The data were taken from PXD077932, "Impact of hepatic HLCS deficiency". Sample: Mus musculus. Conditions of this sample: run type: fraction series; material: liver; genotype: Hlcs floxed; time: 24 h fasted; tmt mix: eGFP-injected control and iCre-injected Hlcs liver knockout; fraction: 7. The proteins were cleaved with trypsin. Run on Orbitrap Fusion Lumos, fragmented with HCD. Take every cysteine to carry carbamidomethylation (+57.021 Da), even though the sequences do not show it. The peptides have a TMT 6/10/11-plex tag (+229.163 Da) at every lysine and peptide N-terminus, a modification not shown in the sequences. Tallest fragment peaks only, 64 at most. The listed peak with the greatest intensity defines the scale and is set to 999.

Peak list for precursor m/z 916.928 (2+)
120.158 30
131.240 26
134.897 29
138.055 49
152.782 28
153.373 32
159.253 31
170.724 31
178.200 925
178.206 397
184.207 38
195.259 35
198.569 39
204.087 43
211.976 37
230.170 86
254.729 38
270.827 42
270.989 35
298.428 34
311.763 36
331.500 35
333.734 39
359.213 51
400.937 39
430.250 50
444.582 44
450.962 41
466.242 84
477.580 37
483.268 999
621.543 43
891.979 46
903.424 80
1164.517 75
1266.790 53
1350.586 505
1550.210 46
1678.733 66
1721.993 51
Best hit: EAGSEAESSSADPGPGR
Reliability: 90%
Other contenders: -
Matched intensity: 44%
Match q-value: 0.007
Source protein: Ribosomal RNA processing protein 1 homolog A (Rrp1, P56183)
Position in protein: 431-447
Taxon: Mus musculus
What each peak is:
ion	m/z
tag ion	230.170
b1	359.213
b2	430.250
y5-NH3	466.242
y5	483.268
b7	903.424
b10	1164.517
b12	1350.586